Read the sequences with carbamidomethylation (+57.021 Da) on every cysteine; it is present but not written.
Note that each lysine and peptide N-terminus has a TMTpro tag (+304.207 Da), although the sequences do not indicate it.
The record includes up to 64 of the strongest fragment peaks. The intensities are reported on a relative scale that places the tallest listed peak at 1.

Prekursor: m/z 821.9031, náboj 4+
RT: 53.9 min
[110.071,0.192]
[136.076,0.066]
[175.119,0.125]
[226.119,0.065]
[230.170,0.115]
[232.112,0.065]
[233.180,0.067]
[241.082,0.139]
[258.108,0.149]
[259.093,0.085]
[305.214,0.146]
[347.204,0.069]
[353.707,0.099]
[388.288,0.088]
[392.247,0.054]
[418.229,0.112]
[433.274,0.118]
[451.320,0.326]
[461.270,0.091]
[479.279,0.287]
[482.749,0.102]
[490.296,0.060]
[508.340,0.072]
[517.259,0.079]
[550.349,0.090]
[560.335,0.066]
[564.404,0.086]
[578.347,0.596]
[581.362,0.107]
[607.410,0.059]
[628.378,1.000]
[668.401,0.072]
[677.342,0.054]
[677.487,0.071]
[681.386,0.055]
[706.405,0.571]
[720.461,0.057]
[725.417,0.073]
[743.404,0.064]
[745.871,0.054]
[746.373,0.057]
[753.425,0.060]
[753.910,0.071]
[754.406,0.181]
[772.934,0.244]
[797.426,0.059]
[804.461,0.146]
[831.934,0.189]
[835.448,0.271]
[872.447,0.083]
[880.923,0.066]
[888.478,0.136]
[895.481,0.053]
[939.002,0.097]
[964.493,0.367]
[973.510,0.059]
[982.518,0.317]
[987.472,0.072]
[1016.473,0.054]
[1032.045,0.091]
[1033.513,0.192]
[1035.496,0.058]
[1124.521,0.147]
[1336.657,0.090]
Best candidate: SSVQEECVSTIS[Phospho]SSKDEDPLAATR [moderate, 80%]; else SSVQEECVSTISS[Phospho]SKDEDPLAATR [very low, 15%]
Protein: tRNA methyltransferase 10 homolog C (TRMT10C, Q7L0Y3)
Protein positions: 72-95
Precursor neutral mass: 3283.583 Da
Assigned peaks (best match): y1+ 175.119, y3+ 347.204, y6+ 628.378, y7+ 743.404, y8+ 872.447, y9+ 987.472, y11++ 753.910, y12++ 797.426, y13++ 880.923, b1+ 392.247, b2+ 479.279, b3+ 578.347, b4+ 706.405, b5+ 835.448, b6+ 964.493, b7+ 1124.521, y13-H3PO4++ 831.934, y14-H3PO4++ 888.478, y15-H3PO4++ 939.002, y16-H3PO4++ 982.518, y17-H3PO4++ 1032.045, b2-H2O+ 461.270, b3-H2O+ 560.335, a3+ 550.349, internal EE-H2O 241.082, internal QE 258.108, internal EE 259.093, cleaved tag 305.214

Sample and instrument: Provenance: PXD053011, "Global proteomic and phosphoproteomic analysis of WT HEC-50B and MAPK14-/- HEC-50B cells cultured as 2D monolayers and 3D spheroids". The sample under study is from Homo sapiens. Recorded for this sample: strain: HEC-50B; material: cells; time: 12 days culture; extract: phosphopeptides (Fe-NTA enrichment); mixed conditions: wild type and MAPK14 knockout, 2D monolayer and 3D spheroid; fraction: 1. The proteins underwent trypsin digestion. Spectra were recorded on Orbitrap Exploris 480 using HCD fragmentation.